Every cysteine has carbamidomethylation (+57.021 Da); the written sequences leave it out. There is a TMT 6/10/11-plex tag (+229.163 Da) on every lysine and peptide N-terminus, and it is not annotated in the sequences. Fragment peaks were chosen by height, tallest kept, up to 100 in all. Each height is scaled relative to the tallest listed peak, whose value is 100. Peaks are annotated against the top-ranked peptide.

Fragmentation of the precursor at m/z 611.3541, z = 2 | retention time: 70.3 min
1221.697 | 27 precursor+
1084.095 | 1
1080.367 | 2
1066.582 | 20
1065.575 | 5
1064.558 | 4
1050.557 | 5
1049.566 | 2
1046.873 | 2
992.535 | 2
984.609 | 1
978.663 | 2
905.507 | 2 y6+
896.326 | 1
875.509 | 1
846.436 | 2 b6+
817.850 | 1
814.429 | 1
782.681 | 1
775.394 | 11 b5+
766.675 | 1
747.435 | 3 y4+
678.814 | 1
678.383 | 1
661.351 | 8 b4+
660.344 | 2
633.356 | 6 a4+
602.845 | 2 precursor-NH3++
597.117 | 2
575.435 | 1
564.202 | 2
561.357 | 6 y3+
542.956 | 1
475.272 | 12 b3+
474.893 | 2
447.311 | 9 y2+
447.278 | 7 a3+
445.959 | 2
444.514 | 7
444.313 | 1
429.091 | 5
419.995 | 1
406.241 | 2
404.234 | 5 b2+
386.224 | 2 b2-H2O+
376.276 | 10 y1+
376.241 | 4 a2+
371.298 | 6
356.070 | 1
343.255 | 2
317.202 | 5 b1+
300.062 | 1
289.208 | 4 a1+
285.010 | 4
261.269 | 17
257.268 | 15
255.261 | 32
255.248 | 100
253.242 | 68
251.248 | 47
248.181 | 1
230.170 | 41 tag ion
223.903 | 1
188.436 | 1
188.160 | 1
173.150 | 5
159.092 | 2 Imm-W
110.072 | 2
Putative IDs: {"SSAWNAK": "99%"}
Modified residues: only the fixed ones; Formula: C49[13C]8H90N12[15N]2O15; Monoisotopic mass: 1220.6919 Da; Precursor mass error: +1.4 ppm; Intensity explained: 30%; Precursor neutral mass: 1220.694 Da; Order taken from the database: none

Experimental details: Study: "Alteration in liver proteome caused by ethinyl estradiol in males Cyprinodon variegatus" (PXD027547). The biological material was derived from Cyprinodon variegatus. Sample conditions: run type: fraction series; material: liver; sex: male; TMT mix: 5 ethinyl estradiol 100 ng/L pools and 5 solvent control (DMSO) pools; time: 7 days exposure. Digestion protease: trypsin. Analysis was carried out on LTQ Orbitrap Elite.